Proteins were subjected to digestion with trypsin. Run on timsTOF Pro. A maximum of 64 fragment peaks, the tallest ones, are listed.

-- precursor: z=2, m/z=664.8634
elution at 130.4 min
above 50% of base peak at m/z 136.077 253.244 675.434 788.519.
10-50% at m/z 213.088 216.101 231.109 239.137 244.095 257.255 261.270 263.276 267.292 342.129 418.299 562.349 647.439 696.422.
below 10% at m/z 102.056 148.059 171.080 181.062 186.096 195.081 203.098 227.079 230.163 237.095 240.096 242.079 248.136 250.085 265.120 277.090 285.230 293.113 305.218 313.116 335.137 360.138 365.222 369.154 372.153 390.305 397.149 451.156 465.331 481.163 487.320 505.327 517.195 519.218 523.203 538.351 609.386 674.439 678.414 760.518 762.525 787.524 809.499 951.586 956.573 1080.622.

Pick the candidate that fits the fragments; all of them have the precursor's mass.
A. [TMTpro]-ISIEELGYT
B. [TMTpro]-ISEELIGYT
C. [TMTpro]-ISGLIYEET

Result: C, [TMTpro]-ISGLIYEET.

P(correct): 98%
Marked peaks:
m/z 675.434: b4
m/z 136.077: immonium Y
m/z 788.519: b5
m/z 562.349: b3
m/z 647.439: a4
m/z 418.299: b1
m/z 102.056: y1-H2O
m/z 760.518: a5
m/z 390.305: a1
m/z 951.586: b6
m/z 505.327: b2
m/z 523.203: y4-H2O
m/z 1080.622: b7
m/z 487.320: b2-H2O
m/z 360.138: y3-H2O